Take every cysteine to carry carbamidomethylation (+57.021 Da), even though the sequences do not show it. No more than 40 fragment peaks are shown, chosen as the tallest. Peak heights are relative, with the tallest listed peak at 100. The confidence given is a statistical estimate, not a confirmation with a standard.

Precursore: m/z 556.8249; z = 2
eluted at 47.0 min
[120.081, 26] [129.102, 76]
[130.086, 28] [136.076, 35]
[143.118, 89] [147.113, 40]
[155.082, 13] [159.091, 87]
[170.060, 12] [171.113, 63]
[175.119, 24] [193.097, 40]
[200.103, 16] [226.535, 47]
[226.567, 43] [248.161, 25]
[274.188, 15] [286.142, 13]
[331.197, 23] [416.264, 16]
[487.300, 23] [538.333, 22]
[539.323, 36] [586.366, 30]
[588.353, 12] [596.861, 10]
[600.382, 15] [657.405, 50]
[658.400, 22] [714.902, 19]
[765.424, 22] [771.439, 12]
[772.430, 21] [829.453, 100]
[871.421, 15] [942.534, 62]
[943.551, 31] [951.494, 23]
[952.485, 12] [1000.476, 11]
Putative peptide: AVLGDAGIIQR
Assignment confidence: 99%
Molecular formula: C48H85N15O15
Matched intensity: 37%
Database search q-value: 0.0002
Neutral mass: 1111.635 Da
Order not shown by the fragments: A1-V2, G7-I8, I9-Q10
Ions assigned:
[120.081, 26] [?] [129.102, 76] [?]
[130.086, 28] [?] [136.076, 35] [?]
[143.118, 89] [a2] [147.113, 40] [?]
[155.082, 13] [?] [159.091, 87] [?]
[170.060, 12] [?] [171.113, 63] [b2]
[175.119, 24] [y1] [193.097, 40] [?]
[200.103, 16] [?] [226.535, 47] [?]
[226.567, 43] [?] [248.161, 25] [?]
[274.188, 15] [?] [286.142, 13] [LGD internal]
[331.197, 23] [?] [416.264, 16] [y3]
[487.300, 23] [?] [538.333, 22] [?]
[539.323, 36] [?] [586.366, 30] [y5]
[588.353, 12] [?] [596.861, 10] [?]
[600.382, 15] [?] [657.405, 50] [y6]
[658.400, 22] [?] [714.902, 19] [?]
[765.424, 22] [?] [771.439, 12] [?]
[772.430, 21] [y7] [829.453, 100] [y8]
[871.421, 15] [?] [942.534, 62] [y9]
[943.551, 31] [?] [951.494, 23] [?]
[952.485, 12] [?] [1000.476, 11] [?]

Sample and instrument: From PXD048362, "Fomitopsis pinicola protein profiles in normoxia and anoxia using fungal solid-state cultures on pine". Source species: Fomitopsis pinicola. Protein digestion was performed with trypsin. Acquisition was done on Orbitrap Exploris 480.